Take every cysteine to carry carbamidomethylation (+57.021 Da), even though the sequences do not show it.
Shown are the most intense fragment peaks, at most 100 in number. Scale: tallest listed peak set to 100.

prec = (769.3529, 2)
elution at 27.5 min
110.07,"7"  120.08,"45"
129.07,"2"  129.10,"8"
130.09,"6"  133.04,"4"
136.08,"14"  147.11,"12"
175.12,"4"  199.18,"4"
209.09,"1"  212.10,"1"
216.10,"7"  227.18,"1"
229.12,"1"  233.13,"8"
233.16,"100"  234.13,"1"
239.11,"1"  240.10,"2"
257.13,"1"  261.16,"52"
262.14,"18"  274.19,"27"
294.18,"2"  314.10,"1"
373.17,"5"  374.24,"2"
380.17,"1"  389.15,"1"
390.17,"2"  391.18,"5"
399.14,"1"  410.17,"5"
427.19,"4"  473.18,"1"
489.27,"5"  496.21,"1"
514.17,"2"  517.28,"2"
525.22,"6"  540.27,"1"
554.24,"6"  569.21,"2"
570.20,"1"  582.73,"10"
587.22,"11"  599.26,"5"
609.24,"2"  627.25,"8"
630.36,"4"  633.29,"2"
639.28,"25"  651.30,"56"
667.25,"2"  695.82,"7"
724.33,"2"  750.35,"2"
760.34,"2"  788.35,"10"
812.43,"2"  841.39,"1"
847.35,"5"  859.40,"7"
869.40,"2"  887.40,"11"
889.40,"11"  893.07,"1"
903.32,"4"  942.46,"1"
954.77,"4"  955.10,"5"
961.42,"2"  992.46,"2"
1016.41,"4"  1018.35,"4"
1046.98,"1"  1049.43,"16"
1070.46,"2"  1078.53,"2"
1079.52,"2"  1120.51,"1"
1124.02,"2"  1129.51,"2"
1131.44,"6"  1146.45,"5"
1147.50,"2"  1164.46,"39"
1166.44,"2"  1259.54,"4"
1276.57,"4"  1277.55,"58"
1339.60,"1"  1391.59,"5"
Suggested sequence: FIIDCTHPYEDK - high
Modifications: only the fixed ones | Intensity explained: 77% | Bond coverage: 11 of 11 | Neutral mass: 1536.691 Da | Stretches of unproven order: none
Identified fragments: 147.11: y1, 262.14: y2, 391.18: y3, 554.24: y4, 651.30: y5, 788.35: y6, 889.40: y7, 1049.43: y8, 525.22: y8++, 1164.46: y9, 582.73: y9++, 1277.55: y10, 639.28: y10++, 695.82: y11++, 261.16: b2, 374.24: b3, 489.27: b4, 750.35: b6, 887.40: b7, 1276.57: b10, 1391.59: b11, 129.10: y1-H2O, 130.09: y1-NH3, 373.17: y3-H2O, 633.29: y5-H2O, 1146.45: y9-H2O, 1259.54: y10-H2O, 869.40: b7-H2O, 1129.51: b9-H2O, 233.16: a2, 760.34: p-H2O++, 199.18: int. II-CO, 227.18: int. II, 229.12: int. ID, 239.11: int. TH, 389.15: int. IDC, 390.17: int. PYE, 399.14: int. CTH, 514.17: int. DCTH, 110.07: immonium H, 120.08: immonium F, 133.04: immonium C(cam), 136.08: immonium Y

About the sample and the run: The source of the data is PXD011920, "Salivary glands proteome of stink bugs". The sample: material: salivary glands (mature females); extract: soluble protein, trypsin digest. The protein sample was treated with trypsin for digestion. Run on Q Exactive Plus.